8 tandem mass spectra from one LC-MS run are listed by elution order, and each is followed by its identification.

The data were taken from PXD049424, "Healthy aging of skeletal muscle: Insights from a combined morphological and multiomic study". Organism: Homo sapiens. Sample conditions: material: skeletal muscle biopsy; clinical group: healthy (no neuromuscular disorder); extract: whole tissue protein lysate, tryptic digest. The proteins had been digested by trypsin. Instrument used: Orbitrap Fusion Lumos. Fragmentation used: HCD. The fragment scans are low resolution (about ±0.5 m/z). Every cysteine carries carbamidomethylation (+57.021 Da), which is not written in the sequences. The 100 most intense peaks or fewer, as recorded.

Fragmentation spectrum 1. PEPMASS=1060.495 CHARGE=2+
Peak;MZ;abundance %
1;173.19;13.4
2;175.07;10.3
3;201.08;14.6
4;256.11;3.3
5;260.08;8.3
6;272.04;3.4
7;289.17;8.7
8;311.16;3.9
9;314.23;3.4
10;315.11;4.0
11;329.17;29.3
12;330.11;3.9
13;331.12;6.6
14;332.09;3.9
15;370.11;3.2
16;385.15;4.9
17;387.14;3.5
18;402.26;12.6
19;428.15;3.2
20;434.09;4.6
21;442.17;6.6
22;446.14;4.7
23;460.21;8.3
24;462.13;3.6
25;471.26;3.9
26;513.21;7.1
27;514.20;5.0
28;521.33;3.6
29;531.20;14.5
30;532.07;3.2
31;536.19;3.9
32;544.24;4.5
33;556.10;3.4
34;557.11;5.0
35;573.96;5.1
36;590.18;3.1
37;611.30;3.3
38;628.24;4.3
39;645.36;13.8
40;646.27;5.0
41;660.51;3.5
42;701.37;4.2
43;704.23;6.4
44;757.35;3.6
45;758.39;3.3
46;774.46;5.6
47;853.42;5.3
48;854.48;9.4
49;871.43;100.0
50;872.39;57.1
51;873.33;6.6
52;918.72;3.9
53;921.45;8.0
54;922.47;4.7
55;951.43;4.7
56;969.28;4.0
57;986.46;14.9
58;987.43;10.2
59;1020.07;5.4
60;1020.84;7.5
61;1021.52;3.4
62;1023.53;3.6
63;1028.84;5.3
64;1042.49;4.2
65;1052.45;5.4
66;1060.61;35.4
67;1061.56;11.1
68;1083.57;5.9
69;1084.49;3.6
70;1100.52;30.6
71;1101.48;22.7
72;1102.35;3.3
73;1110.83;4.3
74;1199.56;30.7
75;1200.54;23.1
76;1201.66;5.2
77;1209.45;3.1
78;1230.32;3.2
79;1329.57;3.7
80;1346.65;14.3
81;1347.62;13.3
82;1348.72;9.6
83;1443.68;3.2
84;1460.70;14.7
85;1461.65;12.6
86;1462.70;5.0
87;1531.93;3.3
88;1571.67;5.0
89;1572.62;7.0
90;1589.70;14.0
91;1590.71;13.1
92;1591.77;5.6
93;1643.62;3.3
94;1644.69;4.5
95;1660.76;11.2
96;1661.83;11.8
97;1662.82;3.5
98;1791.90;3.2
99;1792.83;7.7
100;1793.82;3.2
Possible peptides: {"TVQMAENFVNDPENEINR": "99%"}
Calculated mass: 2118.9640 Da
Backbone bonds with an ion: 12 of 17
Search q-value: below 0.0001
Protein: Xin actin-binding repeat-containing protein 2 (XIRP2, A4UGR9)
Organism: Homo sapiens
Precursor neutral mass: 2118.975 Da
Residues the ladder does not order: T1-V2, A5-E6, N7-F8, P12-E13, N14-E15
Peak annotations: 173.19 a_2 | 175.07 y_1 | 201.08 b_2 | 272.04 y_2-NH3 | 289.17 y_2 | 311.16 b_3-H2O | 329.17 b_3 | 385.15 y_3-NH3 | 402.26 y_3 | 442.17 b_4-H2O | 460.21 b_4 | 531.20 y_4 or b_5 | 628.24 y_5-NH3 | 645.36 y_5 | 646.27 y_5 isotope | 853.42 y_7-H2O | 854.48 y_7-NH3 | 871.43 y_7 | 872.39 y_7 isotope | 921.45 b_8 | 922.47 b_8 isotope | 986.46 y_8 | 987.43 y_8 isotope | 1083.57 y_9-NH3 | 1084.49 y_9-NH3 isotope | 1100.52 y_9 | 1101.48 y_9 isotope | 1199.56 y_10 | 1200.54 y_10 isotope | 1346.65 y_11 or b_12 | 1443.68 y_12-NH3 | 1460.70 y_12 | 1461.65 y_12 isotope | 1589.70 y_13 or b_14 | 1660.76 y_14 | 1661.83 y_14 isotope | 1791.90 y_15

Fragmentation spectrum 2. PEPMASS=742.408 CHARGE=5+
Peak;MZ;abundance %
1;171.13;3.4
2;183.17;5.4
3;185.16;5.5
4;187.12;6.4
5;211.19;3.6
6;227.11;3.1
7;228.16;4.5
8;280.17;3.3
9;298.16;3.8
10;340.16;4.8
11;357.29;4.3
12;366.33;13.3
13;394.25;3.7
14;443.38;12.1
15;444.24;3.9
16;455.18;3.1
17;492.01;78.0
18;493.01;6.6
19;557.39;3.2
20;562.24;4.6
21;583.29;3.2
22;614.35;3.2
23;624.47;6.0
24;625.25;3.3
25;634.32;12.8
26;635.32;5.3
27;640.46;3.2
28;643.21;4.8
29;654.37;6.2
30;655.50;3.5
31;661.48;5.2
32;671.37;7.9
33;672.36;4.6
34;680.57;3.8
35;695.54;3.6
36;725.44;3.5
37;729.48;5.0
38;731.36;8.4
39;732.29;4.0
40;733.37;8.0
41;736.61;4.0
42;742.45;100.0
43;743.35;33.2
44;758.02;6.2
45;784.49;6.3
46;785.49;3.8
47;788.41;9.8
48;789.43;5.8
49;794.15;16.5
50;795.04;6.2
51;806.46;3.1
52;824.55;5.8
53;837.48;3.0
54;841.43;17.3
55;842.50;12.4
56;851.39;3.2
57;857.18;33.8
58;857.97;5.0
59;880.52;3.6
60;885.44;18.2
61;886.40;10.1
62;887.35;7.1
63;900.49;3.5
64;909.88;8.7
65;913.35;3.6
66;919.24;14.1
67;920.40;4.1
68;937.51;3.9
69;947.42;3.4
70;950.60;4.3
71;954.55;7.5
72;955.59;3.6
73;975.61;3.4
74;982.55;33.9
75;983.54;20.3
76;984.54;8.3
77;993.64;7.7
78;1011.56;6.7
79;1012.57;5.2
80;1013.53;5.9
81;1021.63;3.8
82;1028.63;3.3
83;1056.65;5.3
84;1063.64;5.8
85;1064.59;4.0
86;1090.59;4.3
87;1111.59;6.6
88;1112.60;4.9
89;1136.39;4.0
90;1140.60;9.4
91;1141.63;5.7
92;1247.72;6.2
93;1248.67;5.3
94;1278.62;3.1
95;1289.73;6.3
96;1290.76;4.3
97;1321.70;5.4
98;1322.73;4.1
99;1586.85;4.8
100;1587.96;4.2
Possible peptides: {"VKAENEIGIGEPSLPSRPVVAKDPIEPPGPPTNFR": "90%"}
Calculated mass: 3706.9683 Da
Backbone bonds with an ion: 14 of 34
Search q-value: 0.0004
Protein: Titin (TTN, Q8WZ42)
Organism: Homo sapiens
Precursor neutral mass: 3707.004 Da
Residues the ladder does not order: V1-K2, A3-E6, P12-D23, P24-I25, P31-R35
Peak annotations: 211.19 b_2-NH3 | 228.16 b_2 | 366.33 y_6(2+) | 443.38 y_8(2+) | 492.01 y_9(2+) | 634.32 y_5 | 635.32 y_5 isotope | 671.37 b_6 | 672.36 b_6 isotope | 731.36 y_6 | 732.29 y_6 isotope | 784.49 b_7 | 785.49 b_7 isotope | 788.41 y_7 | 789.43 y_7 isotope | 841.43 b_8 | 857.18 y_24(3+) | 885.44 y_8 | 886.40 y_8 isotope | 909.88 b_26(3+) | 919.24 y_26(3+) | 937.51 b_9-NH3 | 954.55 b_9 | 955.59 b_9 isotope | 982.55 y_9 | 983.54 y_9 isotope | 1011.56 b_10 | 1012.57 b_10 isotope | 1111.59 y_10 | 1140.60 b_11 | 1141.63 b_11 isotope | 1321.70 y_12 | 1322.73 y_12 isotope

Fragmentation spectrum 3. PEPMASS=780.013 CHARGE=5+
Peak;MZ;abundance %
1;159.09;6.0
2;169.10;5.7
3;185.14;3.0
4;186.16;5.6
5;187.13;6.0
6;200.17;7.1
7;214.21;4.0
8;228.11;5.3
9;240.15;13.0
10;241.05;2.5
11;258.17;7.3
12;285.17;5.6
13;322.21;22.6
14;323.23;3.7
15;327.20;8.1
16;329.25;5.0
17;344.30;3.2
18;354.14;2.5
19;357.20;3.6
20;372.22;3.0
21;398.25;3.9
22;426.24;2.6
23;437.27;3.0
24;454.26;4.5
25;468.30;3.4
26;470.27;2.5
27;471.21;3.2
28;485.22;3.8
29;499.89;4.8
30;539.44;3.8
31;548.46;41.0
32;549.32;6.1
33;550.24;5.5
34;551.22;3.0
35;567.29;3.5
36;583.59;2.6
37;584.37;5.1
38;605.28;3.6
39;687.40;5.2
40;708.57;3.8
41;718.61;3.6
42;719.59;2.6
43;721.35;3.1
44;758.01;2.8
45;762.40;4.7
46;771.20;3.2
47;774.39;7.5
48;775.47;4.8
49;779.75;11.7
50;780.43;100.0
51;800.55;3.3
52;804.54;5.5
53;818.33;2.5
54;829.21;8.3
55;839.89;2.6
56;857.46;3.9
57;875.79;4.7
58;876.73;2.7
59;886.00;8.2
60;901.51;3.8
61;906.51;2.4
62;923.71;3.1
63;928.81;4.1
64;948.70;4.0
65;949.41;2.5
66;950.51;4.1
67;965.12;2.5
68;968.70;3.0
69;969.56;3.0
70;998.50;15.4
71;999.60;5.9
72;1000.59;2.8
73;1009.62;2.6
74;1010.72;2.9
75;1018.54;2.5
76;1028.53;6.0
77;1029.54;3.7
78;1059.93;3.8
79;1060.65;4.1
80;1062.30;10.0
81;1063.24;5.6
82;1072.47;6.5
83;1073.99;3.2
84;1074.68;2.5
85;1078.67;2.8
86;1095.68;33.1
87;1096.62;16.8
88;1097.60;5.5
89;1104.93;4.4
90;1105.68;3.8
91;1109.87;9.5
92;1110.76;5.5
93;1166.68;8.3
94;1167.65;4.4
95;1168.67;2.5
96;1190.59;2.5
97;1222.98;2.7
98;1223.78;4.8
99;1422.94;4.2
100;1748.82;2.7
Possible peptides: {"VSAVNIVGQGKPSFCTKPITCKDELAPPTLHLDFR": "99%"}
Calculated mass: 3895.0125 Da
Backbone bonds with an ion: 17 of 34
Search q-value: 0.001
Protein: Titin (TTN, Q8WZ42)
Organism: Homo sapiens
Precursor neutral mass: 3895.029 Da
Residues the ladder does not order: V1-S2, V7-K11, P12-K17, P18-T20, C21-K22, D23-L25, H31-L32, F34-R35
Peak annotations: 159.09 a_2 | 169.10 b_2-H2O | 187.13 b_2 | 240.15 b_3-H2O | 258.17 b_3 | 322.21 y_2 | 329.25 a_4 | 344.30 y_5(2+) | 357.20 b_4 | 437.27 y_3 | 454.26 b_5-NH3 | 471.21 b_5 | 499.89 y_8(2+) | 548.46 y_9(2+) | 567.29 b_6-NH3 | 584.37 b_6 | 687.40 y_5 | 708.57 y_18(3+) | 762.40 y_13(2+) | 800.55 y_6 | 901.51 y_7 | 906.51 y_15(2+) | 948.70 y_24(3+) | 998.50 y_8 | 999.60 y_8 isotope | 1062.30 y_18(2+) | 1078.67 y_9-NH3 | 1095.68 y_9 | 1096.62 y_9 isotope | 1104.93 y_29(3+) | 1166.68 y_10

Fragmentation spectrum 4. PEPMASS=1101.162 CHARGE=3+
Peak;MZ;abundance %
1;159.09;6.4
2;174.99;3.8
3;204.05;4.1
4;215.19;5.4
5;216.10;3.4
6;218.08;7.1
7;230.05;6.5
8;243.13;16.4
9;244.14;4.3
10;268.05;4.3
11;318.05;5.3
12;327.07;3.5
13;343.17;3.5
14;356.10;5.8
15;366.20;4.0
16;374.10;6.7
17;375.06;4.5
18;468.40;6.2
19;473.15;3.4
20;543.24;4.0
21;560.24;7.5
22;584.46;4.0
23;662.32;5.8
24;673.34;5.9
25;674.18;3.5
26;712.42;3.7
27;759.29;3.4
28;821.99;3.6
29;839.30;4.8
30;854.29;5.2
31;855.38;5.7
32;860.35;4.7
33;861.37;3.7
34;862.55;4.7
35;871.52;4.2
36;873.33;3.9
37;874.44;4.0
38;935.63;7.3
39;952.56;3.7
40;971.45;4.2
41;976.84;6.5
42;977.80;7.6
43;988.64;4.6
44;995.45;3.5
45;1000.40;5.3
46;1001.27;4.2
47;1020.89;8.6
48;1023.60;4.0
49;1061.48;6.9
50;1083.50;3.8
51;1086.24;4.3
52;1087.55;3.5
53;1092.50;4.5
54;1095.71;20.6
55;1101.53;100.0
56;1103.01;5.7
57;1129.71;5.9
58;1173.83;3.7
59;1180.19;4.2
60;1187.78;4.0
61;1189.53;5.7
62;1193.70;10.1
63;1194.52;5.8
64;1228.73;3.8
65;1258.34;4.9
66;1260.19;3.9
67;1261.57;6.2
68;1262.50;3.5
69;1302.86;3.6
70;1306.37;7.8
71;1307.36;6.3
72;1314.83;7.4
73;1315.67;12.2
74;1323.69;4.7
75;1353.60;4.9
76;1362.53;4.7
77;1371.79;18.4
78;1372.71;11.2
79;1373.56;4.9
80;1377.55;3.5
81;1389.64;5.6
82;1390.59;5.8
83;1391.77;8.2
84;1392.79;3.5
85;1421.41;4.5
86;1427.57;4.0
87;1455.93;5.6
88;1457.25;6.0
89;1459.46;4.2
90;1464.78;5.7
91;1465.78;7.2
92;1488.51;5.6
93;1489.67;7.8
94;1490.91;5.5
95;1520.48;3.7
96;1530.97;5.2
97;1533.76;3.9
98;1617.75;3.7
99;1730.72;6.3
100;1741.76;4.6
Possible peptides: {"ELMWLNEKEEEEVGFDWSDRNTNMTAK": "99%"}
Calculated mass: 3300.4703 Da
Backbone bonds with an ion: 12 of 26
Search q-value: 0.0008
Protein: Plectin (PLEC, Q15149)
Organism: Homo sapiens
Precursor neutral mass: 3300.464 Da
Residues the ladder does not order: E1-L2, V13-D16, W17-D19, R20-T25, A26-K27
Peak annotations: 159.09 imm W | 215.19 a_2 | 218.08 y_2 | 243.13 b_2 | 356.10 b_3-H2O | 374.10 b_3 | 468.40 y_8(2+) | 560.24 b_4 | 662.32 y_11(2+) | 673.34 b_5 | 839.30 y_21(3+) | 871.52 y_15(2+) | 935.63 y_8 | 976.84 y_24(3+) | 1000.40 y_17(2+) | 1020.89 y_25(3+) | 1129.71 y_19(2+) | 1193.70 y_20(2+) | 1258.34 y_21(2+) | 1314.83 y_22(2+) | 1323.69 y_11 | 1371.79 y_23(2+) | 1464.78 y_24(2+) | 1533.76 b_25-H2O(2+) | 1741.76 y_15

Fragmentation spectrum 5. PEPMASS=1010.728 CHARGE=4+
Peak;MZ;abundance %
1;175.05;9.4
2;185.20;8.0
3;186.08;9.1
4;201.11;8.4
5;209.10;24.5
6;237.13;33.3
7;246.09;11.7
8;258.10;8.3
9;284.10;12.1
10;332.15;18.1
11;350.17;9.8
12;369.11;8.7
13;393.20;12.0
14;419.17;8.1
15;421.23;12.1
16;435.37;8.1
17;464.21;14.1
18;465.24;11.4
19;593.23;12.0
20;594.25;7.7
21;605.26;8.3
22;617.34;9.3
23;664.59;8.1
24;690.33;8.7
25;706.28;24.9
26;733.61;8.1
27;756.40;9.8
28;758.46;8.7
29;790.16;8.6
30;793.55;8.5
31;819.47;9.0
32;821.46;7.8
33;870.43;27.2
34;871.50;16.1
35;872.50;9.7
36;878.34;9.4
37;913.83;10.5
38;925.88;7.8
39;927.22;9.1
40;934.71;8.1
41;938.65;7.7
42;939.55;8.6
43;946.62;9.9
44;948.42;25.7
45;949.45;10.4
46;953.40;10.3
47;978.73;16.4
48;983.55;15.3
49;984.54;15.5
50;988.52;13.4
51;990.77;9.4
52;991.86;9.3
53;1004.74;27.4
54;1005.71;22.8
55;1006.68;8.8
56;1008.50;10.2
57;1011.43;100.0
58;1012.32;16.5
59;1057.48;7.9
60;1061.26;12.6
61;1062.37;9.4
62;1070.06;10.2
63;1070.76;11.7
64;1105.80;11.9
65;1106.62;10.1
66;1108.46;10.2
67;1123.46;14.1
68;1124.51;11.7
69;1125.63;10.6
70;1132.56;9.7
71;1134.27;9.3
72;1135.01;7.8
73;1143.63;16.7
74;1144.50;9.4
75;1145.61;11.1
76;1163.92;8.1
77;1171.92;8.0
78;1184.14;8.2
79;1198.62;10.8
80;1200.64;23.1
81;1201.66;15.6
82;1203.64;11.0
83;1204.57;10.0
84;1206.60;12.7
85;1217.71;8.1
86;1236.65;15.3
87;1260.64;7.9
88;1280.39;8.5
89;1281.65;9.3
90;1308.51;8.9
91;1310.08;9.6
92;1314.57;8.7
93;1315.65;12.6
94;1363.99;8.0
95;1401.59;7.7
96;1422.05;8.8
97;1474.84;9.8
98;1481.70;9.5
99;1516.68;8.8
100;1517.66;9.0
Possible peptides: {"HVLATLGEKMKEEEVEALMAGQEDSNGCINYEAFVK": "99%"}
Calculated mass: 4038.9013 Da
Backbone bonds with an ion: 20 of 35
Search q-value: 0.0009
Protein: Myosin light chain 1/3, skeletal muscle isoform (MYL1, P05976)
Organism: Homo sapiens
Precursor neutral mass: 4038.883 Da
Residues the ladder does not order: H1-V2, T5-E8, K9-L18, Q22-E23, V35-K36
Peak annotations: 209.10 a_2 | 237.13 b_2 | 246.09 y_2 | 350.17 b_3 | 393.20 y_3 | 421.23 b_4 | 464.21 y_4 | 593.23 y_5 | 617.34 b_6-H2O | 756.40 y_6 | 821.46 b_8 | 870.43 y_7 | 871.50 y_7 isotope | 983.55 y_8 | 1004.74 b_18(2+) | 1070.06 b_19(2+) | 1105.80 b_20(2+) | 1134.27 b_21(2+) | 1143.63 y_9 | 1144.50 y_9 isotope | 1200.64 y_10 | 1201.66 y_10 isotope | 1314.57 y_11 | 1363.99 b_25(2+) | 1401.59 y_12 | 1516.68 y_13 | 1517.66 y_13 isotope

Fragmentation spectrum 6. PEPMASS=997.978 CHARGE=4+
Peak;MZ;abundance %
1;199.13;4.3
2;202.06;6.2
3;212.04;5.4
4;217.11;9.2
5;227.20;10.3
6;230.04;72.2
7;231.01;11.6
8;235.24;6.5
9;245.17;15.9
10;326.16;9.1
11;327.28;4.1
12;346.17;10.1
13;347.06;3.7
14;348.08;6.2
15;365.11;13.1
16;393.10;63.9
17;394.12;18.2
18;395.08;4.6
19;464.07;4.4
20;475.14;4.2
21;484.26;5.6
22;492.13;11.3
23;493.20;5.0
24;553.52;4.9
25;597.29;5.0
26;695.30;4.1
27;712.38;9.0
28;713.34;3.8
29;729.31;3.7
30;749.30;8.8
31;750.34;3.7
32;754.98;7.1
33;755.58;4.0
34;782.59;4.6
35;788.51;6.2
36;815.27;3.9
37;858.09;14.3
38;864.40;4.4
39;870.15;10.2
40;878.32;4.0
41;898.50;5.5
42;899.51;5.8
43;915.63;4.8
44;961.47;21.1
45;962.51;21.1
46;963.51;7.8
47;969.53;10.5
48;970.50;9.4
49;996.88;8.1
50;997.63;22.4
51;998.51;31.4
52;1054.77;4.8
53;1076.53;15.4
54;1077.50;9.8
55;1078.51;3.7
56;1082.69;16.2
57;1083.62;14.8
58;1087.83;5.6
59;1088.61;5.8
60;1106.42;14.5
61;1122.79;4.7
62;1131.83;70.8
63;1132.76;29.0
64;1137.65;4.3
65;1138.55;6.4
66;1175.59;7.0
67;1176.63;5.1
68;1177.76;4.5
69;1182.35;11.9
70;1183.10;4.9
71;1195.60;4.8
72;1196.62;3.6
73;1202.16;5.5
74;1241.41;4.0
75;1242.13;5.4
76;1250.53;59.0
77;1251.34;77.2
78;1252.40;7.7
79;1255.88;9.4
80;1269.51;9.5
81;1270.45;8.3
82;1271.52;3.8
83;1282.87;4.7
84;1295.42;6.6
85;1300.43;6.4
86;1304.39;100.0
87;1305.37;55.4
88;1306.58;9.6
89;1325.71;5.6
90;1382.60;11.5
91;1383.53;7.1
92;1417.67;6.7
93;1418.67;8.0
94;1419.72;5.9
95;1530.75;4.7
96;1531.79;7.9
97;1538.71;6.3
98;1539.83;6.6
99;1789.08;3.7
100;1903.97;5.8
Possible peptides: {"DNKDGSCTVEYIPFTPGDYDVNITFGGRPIPGSPFR": "90%"}
Calculated mass: 3987.8738 Da
Backbone bonds with an ion: 11 of 35
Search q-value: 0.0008
Protein: Filamin-C (FLNC, Q14315)
Organism: Homo sapiens
Precursor neutral mass: 3987.883 Da
Residues the ladder does not order: D1-N2, K3-T8, V9-E10, P16-G17, D18-Y19, V21-R36
Peak annotations: 202.06 a_2 | 212.04 b_2-H2O | 230.04 b_2 | 749.30 a_7 or y_21-NH3(3+) | 858.09 y_16(2+) | 870.15 y_24(3+) or y_8 | 878.32 b_8 | 915.63 y_17(2+) | 1054.77 y_19(2+) | 1106.42 b_10 | 1131.83 y_21(2+) | 1182.35 y_22(2+) | 1251.34 b_11-H2O | 1255.88 y_23(2+) | 1269.51 b_11 | 1270.45 b_11 isotope | 1304.39 y_24(2+) | 1382.60 b_12 | 1383.53 b_12 isotope

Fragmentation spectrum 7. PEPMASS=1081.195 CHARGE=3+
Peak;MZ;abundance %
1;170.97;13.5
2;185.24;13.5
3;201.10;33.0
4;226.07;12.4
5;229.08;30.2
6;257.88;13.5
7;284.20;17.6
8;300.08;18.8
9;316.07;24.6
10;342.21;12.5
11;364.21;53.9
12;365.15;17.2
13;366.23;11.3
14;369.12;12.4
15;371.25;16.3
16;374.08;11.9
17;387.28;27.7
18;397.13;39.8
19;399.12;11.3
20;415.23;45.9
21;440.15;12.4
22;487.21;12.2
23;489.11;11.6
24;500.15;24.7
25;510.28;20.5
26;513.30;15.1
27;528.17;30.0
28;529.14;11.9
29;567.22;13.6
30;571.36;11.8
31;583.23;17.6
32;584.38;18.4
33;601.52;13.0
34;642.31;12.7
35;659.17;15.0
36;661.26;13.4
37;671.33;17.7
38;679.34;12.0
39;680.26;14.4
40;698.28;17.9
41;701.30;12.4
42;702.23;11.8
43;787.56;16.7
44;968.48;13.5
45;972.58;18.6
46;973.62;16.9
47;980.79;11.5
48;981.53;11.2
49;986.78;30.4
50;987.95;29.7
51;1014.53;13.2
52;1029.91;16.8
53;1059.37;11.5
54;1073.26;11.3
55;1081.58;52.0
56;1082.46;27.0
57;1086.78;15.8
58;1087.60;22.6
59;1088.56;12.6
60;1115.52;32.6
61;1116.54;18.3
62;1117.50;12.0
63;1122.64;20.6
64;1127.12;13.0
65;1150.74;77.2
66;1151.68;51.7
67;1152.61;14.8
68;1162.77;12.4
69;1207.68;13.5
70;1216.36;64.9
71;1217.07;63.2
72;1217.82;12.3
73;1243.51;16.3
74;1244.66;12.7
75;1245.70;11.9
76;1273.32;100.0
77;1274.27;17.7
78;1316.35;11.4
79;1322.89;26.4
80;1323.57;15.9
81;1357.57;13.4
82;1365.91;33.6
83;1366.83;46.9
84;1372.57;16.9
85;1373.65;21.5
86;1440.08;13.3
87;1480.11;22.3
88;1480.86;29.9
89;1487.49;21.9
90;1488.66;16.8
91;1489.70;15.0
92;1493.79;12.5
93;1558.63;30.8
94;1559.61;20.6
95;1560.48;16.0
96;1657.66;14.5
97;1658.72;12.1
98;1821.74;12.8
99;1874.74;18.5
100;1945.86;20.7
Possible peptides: {"LGIPMSVLMGANIASEVADEKFCETTIGCK": "99%"}
Calculated mass: 3240.5539 Da
Backbone bonds with an ion: 18 of 29
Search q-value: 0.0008
Protein: Glycerol-3-phosphate dehydrogenase [NAD(+)], cytoplasmic (GPD1, P21695)
Organism: Homo sapiens
Precursor neutral mass: 3240.563 Da
Residues the ladder does not order: L1-G2, P4-M5, S6-V7, G10-A11, I13-E16, T25-I27, G28-K30
Peak annotations: 170.97 b_2 | 284.20 b_3 | 364.21 y_3 | 365.15 y_3 isotope | 571.36 a_6 | 679.34 y_6 | 698.28 b_7 | 968.48 y_8 | 981.53 b_10-H2O | 986.78 y_27(3+) | 1029.91 y_18(2+) | 1086.78 y_19(2+) | 1115.52 y_9 | 1116.54 y_9 isotope | 1150.74 y_21(2+) | 1216.36 y_22(2+) | 1217.82 b_23(2+) | 1243.51 y_10 | 1244.66 y_10 isotope | 1365.91 y_25(2+) | 1372.57 y_11 | 1440.08 b_27(2+) | 1480.11 y_27(2+) | 1487.49 y_12 | 1488.66 y_12 isotope | 1558.63 y_13 | 1559.61 y_13 isotope | 1657.66 y_14 | 1658.72 y_14 isotope

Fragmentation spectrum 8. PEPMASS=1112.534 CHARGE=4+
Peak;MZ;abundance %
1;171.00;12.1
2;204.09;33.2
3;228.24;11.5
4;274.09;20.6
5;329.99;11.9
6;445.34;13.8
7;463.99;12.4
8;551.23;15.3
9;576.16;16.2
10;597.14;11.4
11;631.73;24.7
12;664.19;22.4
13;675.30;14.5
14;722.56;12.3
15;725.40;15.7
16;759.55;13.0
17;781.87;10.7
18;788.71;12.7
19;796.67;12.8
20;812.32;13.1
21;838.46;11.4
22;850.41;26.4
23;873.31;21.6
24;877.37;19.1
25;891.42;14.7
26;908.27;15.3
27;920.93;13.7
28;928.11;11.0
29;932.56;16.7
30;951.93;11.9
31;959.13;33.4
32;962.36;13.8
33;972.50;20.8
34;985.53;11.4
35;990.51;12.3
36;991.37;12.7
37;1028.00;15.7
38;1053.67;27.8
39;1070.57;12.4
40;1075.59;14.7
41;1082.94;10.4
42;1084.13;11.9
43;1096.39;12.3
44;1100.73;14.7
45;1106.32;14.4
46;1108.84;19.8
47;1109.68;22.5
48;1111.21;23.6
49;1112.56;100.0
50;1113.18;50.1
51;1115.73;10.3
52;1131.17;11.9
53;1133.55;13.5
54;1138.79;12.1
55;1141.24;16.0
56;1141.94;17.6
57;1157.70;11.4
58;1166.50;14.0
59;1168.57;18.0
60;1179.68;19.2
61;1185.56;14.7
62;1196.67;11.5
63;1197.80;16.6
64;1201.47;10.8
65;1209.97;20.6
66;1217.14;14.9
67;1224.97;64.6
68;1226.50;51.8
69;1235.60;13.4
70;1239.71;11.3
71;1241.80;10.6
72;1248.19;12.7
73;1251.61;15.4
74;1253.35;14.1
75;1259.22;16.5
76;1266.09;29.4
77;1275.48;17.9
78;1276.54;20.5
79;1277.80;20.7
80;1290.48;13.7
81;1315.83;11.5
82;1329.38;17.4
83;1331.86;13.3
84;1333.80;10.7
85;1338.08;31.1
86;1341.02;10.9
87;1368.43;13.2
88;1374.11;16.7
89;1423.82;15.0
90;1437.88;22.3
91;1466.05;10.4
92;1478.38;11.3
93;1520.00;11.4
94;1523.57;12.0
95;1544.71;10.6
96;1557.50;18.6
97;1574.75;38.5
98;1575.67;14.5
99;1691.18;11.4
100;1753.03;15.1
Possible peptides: {"FVSEIVDTVYEDGDSIQVGLVQYNSDPTDEFFLKDFSTK": "90%"}
Calculated mass: 4446.0955 Da
Backbone bonds with an ion: 13 of 38
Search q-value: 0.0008
Protein: Collagen alpha-3(VI) chain (COL6A3, P12111)
Organism: Homo sapiens
Precursor neutral mass: 4446.107 Da
Residues the ladder does not order: F1-I5, D7-T8, Y10-Q17, G19-L20, Q22-D26, P27-F31, D35-K39
Peak annotations: 576.16 b_5 | 597.14 y_5 | 675.30 b_6 | 725.40 y_6 | 838.46 y_7 | 891.42 b_8 | 972.50 b_9-H2O | 985.53 y_8 | 990.51 b_9 | 1084.13 b_20(2+) | 1133.55 b_21(2+) | 1141.24 y_19(2+) | 1197.80 y_20(2+) or b_22(2+) | 1226.50 y_21(2+) | 1275.48 y_22(2+) | 1574.75 y_13 | 1575.67 y_13 isotope